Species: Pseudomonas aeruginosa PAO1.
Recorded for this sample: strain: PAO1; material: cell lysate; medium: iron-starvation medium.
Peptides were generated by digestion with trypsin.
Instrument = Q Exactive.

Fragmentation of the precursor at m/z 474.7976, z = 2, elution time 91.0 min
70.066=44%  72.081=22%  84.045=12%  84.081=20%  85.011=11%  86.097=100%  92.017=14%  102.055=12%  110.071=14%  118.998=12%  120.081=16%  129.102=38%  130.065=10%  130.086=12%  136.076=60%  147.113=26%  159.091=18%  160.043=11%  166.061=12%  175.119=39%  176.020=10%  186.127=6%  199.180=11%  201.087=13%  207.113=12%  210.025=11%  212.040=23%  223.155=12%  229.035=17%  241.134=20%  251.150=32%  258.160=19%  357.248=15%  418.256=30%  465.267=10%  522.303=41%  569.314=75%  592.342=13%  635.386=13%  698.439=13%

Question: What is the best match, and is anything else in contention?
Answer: LHLEVPIK (95%)

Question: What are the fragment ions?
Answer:
P immonium 70.066
V immonium 72.081
E-18 immonium 84.045
K-17 immonium 84.081
L/I immonium 86.097
E immonium 102.055
H immonium 110.071
y1-18 129.102
y1-17 130.086
y1 147.113
a2 223.155
b2 251.150
y3 357.248
y7(2+) 418.256
b5 592.342
y6 698.439

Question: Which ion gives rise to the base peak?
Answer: The peak at m/z 86.097 is L/I immonium: the immonium ion of leucine or isoleucine.